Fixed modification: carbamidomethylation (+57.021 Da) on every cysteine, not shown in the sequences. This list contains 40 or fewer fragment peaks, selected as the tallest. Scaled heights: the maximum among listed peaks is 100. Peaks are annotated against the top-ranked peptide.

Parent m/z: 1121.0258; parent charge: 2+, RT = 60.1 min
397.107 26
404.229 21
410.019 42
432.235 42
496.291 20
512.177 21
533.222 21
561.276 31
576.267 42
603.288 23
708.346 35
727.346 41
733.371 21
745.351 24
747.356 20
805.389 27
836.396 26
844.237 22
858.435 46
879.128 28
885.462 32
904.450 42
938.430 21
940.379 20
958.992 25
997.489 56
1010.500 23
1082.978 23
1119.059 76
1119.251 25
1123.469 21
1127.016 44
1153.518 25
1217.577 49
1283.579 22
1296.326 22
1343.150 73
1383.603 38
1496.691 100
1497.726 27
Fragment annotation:
ion	m/z
y_3	432.24
y_4	561.28
y_5	708.35
y_6	836.40
y_9	1153.52
y_11	1383.60
y_12	1496.69
y_13++	805.39
b_7	745.35
b_8	858.44
b_11	1217.58
b_7-H2O	727.35
Best hit: AMEAQTIITEESTQFEAWR (high, 99%)
PTMs: none
Chemical formula: C97H149N25O34S
Precursor error: -2.2 ppm
Explained intensity: 36%
Bond coverage: 9 of 18
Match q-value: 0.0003
Residues the ladder does not order: A1-T6, T9-E10, S12-T13, A17-R19

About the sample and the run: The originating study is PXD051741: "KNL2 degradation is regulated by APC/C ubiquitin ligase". Source organism: Arabidopsis thaliana. The sample: extract: IgG bead affinity purification, in-gel tryptic digest. For digestion, trypsin was used. Instrument used: maXis.